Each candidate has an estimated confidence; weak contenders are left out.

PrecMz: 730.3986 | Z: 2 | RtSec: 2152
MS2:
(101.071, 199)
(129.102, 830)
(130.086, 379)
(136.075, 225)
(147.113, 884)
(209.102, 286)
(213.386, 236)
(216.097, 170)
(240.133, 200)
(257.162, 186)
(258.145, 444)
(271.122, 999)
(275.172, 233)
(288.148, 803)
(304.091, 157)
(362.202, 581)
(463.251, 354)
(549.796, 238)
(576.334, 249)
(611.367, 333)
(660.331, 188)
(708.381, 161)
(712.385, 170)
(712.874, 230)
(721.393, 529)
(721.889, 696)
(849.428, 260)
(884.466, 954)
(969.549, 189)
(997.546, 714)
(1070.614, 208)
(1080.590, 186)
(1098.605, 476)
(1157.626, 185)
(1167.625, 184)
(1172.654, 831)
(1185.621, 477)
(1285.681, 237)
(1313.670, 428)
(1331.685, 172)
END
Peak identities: y1 +K at 147.113; y2 +Q at 275.172; y3 +S at 362.202; y4 +T at 463.251; y5 +L at 576.334; y8 +SGE at 849.428; y11 +PLI at 1172.654; b2 +MR at 288.148; b5 +PLI at 611.367; b8 +SGE at 884.466; b9 +L at 997.546; b10 +T at 1098.605; b10²⁺ at 549.796; b11 +S at 1185.621; b12 +Q at 1313.670; y1-H2O at 129.102; y1-NH3 at 130.086; y2-H2O at 257.162; y2-NH3 at 258.145; b2-NH3 at 271.122; b10-H2O at 1080.590; b11-H2O at 1167.625; a9 at 969.549; a11 at 1157.626; parent-H2O²⁺ at 721.393; parent-NH3²⁺ at 721.889; SQ internal at 216.097; imm(Q) at 101.071
ID: MRPLISGELTSQK 99%
PTMs: none | Monoisotopic mass: 1458.7864 Da | Mass error: -2.6 ppm | Explained intensity: 84% | Measured neutral mass: 1458.783 Da

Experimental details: Organism of origin: Maribacter sp. MAR_2009_72. Experimental condition: strain: MAR_2009_72 (DSM 29384); material: cells; medium: HaHa_100V with 0.3 g/L casamino acids; treatment: galactose; dose: 2 g/L; time: harvest at OD600 0.25. Digestion of the proteins employed trypsin. The mass spectrometer used was Q Exactive HF, with HCD as the fragmentation method.